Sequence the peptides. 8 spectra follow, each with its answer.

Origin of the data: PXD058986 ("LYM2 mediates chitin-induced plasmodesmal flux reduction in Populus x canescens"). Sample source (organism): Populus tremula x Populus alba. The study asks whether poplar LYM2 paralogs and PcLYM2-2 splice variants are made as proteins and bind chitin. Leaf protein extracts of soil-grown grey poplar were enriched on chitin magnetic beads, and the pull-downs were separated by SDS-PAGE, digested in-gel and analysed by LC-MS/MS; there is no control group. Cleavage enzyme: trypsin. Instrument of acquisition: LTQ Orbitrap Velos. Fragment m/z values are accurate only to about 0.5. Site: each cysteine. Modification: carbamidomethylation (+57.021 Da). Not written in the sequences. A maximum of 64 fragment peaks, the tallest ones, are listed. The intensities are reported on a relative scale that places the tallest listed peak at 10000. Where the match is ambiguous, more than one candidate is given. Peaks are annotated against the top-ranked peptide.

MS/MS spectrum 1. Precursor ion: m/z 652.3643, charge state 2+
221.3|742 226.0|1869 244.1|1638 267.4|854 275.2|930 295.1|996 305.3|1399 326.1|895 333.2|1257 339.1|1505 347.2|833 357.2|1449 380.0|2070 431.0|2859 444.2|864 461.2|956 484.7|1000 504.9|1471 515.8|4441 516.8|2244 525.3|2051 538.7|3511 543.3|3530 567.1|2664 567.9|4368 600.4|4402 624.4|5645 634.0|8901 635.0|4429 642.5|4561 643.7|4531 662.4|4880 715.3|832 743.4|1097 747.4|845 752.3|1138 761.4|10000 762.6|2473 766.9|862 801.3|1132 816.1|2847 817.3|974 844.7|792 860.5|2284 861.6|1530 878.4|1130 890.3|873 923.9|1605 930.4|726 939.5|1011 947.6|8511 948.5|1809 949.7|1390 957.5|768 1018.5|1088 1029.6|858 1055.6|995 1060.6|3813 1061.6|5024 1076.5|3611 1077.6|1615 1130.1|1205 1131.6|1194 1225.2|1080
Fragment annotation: 244.1 [b2] | 275.2 [y2] | 357.2 [b3] | 431.0 [y8^2] | 444.2 [b4] | 525.3 [b5-H2O] | 543.3 [b5] | 624.4 [b6-H2O] | 642.5 [b6] | 662.4 [y6] | 743.4 [y7-H2O] | 761.4 [y7] | 860.5 [y8] | 861.6 [y8+i] | 930.4 [y9-NH3] | 947.6 [y9] | 948.5 [y9+i] | 1029.6 [b10] | 1060.6 [y10]
First choice: DKLSVVSQTAQK [very high]
Mods: none
Molecular formula: C55H98N16O20
Intensity explained: 40%

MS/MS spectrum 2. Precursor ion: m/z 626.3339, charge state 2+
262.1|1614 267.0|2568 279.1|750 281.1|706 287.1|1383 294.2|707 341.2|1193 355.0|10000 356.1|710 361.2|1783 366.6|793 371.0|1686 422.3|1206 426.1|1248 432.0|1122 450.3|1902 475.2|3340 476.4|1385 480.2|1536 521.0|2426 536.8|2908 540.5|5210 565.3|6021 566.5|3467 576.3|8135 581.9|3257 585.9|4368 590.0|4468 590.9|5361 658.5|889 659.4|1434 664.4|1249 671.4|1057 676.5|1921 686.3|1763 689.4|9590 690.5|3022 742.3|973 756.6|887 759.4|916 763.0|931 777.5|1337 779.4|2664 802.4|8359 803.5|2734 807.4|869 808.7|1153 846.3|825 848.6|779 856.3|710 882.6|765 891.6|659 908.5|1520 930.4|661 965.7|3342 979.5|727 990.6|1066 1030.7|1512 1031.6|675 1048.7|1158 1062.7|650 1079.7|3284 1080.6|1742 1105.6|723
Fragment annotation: 262.1 [y2] | 287.1 [b3] | 361.2 [y3] | 422.3 [a4] | 450.3 [b4] | 475.2 [y4] | 476.4 [y4+i] | 540.5 [y9^2] | 576.3 [y5] | 590.9 [y10^2] | 658.5 [b6-H2O] | 659.4 [b6-NH3] | 671.4 [y6-H2O] | 676.5 [b6] | 689.4 [y6] | 690.5 [y6+i] | 759.4 [b7-H2O] | 777.5 [b7] | 802.4 [y7] | 803.5 [y7+i] | 891.6 [b8] | 965.7 [y8] | 990.6 [b9] | 1062.7 [y9-NH3] | 1079.7 [y9] | 1080.6 [y9+i] | 1105.6 [b10]
First choice: ATNYLLTNVDK [very high]
Mods: none
Molecular formula: C55H90N14O19
Intensity explained: 51%

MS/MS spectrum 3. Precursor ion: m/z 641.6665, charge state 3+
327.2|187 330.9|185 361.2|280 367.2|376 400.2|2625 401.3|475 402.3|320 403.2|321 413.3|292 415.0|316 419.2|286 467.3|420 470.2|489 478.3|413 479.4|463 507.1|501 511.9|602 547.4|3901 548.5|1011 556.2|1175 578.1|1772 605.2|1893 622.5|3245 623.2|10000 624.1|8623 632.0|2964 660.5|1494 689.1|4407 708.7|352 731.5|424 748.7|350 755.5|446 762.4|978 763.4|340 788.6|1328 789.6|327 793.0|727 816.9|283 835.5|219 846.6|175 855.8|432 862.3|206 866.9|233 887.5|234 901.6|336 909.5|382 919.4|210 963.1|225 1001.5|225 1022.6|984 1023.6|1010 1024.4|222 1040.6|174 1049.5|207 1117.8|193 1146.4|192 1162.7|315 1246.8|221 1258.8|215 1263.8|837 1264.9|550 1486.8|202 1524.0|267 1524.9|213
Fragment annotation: 400.2 [y3] | 401.3 [y3+i] | 511.9 [b9^2] | 547.4 [y4] | 548.5 [y4+i] | 622.5 [b5] | 623.2 [b11-H2O^2] | 660.5 [y5] | 689.1 [b12^2] | 762.4 [b13^2] | 788.6 [y6] | 789.6 [y6+i] | 901.6 [y7] | 909.5 [b8] | 1022.6 [b9] | 1263.8 [b11] | 1264.9 [b11+i] | 1524.0 [b13] | 1524.9 [b13+i]
First choice: LTEDYSEALLQIFPQR [high]
Mods: none
Molecular formula: C87H135N21O28
Intensity explained: 54%

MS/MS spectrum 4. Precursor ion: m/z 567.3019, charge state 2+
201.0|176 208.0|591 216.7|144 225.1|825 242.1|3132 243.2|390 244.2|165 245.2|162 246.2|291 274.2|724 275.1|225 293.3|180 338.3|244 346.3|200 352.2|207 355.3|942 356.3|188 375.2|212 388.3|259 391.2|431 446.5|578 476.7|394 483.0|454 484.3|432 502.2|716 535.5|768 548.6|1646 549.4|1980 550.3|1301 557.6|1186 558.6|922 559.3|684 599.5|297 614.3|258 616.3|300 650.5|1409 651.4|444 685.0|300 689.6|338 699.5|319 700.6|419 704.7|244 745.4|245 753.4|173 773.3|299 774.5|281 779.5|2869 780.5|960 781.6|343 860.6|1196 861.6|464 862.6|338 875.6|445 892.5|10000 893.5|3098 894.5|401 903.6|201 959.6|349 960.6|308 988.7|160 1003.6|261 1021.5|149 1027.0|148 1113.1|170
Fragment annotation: 225.1 [b2-NH3] | 242.1 [b2] | 274.2 [y2] | 338.3 [b3-NH3] | 355.3 [b3] | 356.3 [b3+i] | 388.3 [y3] | 484.3 [b4] | 535.5 [y4] | 599.5 [b5] | 650.5 [y5] | 651.4 [y5+i] | 779.5 [y6] | 780.5 [y6+i] | 860.6 [b7] | 861.6 [b7+i] | 875.6 [y7-NH3] | 892.5 [y7] | 893.5 [y7+i] | 959.6 [b8] | 1003.6 [y8-NH3]
First choice: LQLEDFNVR [very high]
Mods: none
Molecular formula: C50H80N14O16
Intensity explained: 61%

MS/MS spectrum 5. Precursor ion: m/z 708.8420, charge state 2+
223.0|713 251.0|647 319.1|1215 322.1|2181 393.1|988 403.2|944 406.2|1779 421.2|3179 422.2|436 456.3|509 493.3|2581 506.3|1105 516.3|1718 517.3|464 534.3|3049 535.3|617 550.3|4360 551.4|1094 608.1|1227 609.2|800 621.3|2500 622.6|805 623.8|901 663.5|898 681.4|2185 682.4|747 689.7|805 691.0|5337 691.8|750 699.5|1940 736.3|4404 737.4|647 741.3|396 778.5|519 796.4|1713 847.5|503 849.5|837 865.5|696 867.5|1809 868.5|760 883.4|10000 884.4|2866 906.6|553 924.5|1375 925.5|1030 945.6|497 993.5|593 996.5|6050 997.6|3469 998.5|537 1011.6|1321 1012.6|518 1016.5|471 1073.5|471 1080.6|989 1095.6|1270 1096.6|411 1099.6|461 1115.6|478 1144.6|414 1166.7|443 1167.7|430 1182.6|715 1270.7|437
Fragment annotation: 223.0 [a2] | 251.0 [b2] | 319.1 [y3] | 322.1 [b3] | 403.2 [b4-H2O] | 406.2 [y4] | 421.2 [b4] | 422.2 [b4+i] | 493.3 [y5] | 506.3 [a5] | 516.3 [b5-H2O] | 517.3 [b5-H2O+i] | 534.3 [b5] | 535.3 [b5+i] | 550.3 [y6] | 551.4 [y6+i] | 621.3 [y7] | 681.4 [b6] | 682.4 [b6+i] | 736.3 [y8] | 737.4 [y8+i] | 778.5 [b7-H2O] | 796.4 [b7] | 865.5 [y9-H2O] | 867.5 [b8] | 868.5 [b8+i] | 883.4 [y9] | 884.4 [y9+i] | 906.6 [b9-H2O] | 924.5 [b9] | 925.5 [b9+i] | 993.5 [b10-H2O] | 996.5 [y10] | 997.6 [y10+i] | 1011.6 [b10] | 1012.6 [b10+i] | 1080.6 [b11-H2O] | 1095.6 [y11] | 1096.6 [y11+i] | 1166.7 [y12]
First choice: SYAVIFDAGSSGSR [very high]
Mods: none
Molecular formula: C61H93N17O22
Intensity explained: 77%

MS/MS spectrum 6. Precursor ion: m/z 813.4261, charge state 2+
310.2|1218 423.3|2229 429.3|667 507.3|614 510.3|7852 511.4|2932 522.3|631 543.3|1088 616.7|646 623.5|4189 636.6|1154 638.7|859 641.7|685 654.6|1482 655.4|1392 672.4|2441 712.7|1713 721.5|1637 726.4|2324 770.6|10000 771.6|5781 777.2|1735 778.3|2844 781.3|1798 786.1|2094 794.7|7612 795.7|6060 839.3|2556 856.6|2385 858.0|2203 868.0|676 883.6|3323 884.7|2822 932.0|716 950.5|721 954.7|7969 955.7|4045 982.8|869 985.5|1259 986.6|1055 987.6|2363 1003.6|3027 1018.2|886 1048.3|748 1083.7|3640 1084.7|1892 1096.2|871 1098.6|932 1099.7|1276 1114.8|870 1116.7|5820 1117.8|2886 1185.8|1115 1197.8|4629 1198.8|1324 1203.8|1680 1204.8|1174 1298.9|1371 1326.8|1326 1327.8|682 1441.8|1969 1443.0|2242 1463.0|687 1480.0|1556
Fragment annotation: 310.2 [y2] | 423.3 [y3] | 429.3 [b4] | 510.3 [y4] | 511.4 [y4+i] | 543.3 [b5] | 623.5 [y5] | 672.4 [b6] | 721.5 [y12^2] | 726.4 [b7-NH3] | 770.6 [y6] | 771.6 [y6+i] | 778.3 [y13^2] | 856.6 [b8] | 883.6 [y7] | 954.7 [y8] | 955.7 [y8+i] | 985.5 [b9-H2O] | 1003.6 [b9] | 1083.7 [y9] | 1084.7 [y9+i] | 1098.6 [b10-H2O] | 1099.7 [b10-NH3] | 1116.7 [b10] | 1117.8 [b10+i] | 1197.8 [y10] | 1198.8 [y10+i] | 1203.8 [b11] | 1204.8 [b11+i] | 1326.8 [y11] | 1327.8 [y11+i] | 1441.8 [y12] | 1463.0 [b13-NH3] | 1480.0 [b13]
First choice: ALDENEALFLSLYK [very high]
Mods: none
Molecular formula: C75H116N16O24
Intensity explained: 66%

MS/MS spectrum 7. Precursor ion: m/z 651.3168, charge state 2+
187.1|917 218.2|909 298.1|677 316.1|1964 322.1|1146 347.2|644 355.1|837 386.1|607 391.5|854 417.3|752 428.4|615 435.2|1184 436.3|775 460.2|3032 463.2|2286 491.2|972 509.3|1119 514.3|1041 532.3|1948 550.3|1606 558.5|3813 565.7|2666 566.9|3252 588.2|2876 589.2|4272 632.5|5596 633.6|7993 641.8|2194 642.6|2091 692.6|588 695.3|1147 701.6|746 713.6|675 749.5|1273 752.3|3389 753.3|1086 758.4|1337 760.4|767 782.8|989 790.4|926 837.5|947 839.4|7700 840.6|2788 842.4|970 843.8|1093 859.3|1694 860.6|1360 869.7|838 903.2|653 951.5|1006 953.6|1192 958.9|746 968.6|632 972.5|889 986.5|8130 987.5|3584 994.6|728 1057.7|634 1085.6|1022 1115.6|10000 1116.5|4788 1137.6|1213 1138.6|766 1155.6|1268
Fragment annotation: 187.1 [b2] | 218.2 [y2] | 298.1 [b3-H2O] | 316.1 [b3] | 435.2 [a4] | 460.2 [y4] | 463.2 [b4] | 532.3 [b5-H2O] | 550.3 [b5] | 558.5 [y9^2] | 589.2 [y5] | 695.3 [b6-H2O] | 752.3 [y6] | 753.3 [y6+i] | 839.4 [y7] | 840.6 [y7+i] | 842.4 [b7] | 986.5 [y8] | 987.5 [y8+i] | 1115.6 [y9] | 1116.5 [y9+i] | 1137.6 [b10-H2O] | 1138.6 [b10-H2O+i] | 1155.6 [b10]
First choice: SVEFSYEELAK [very high]
Mods: none
Molecular formula: C59H88N12O21
Intensity explained: 55%

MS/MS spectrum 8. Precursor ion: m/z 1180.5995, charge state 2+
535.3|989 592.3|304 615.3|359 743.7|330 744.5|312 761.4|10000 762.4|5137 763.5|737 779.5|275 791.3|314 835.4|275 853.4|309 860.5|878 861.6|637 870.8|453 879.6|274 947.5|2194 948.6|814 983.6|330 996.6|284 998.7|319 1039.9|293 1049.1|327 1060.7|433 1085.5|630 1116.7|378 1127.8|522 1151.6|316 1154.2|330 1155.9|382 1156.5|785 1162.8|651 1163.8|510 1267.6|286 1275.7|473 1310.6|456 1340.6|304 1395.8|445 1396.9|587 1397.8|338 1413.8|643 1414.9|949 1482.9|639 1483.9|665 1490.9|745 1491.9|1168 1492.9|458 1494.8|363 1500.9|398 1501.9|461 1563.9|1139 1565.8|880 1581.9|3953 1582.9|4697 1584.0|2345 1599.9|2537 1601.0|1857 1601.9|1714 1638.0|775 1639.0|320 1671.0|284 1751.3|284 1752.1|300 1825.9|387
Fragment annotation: 535.3 [y4] | 592.3 [b5-H2O] | 761.4 [y6] | 762.4 [y6+i] | 853.4 [b7-NH3] | 860.5 [y7] | 947.5 [y8] | 948.6 [y8+i] | 1060.7 [y9] | 1085.5 [b9] | 1275.7 [y11] | 1395.8 [b12-H2O] | 1413.8 [b12] | 1482.9 [b13-H2O] | 1490.9 [y13] | 1500.9 [b13] | 1501.9 [b13+i] | 1581.9 [b14-H2O] | 1582.9 [b14-NH3] | 1584.0 [b14-NH3+i] | 1599.9 [b14] | 1601.0 [b14+i] | 1638.0 [y14] | 1639.0 [y14+i] | 1825.9 [b16]
First choice: SFFNNLFSQSQLSVPEFLQK [high]
Mods: none
Molecular formula: C110H162N26O32
Intensity explained: 68%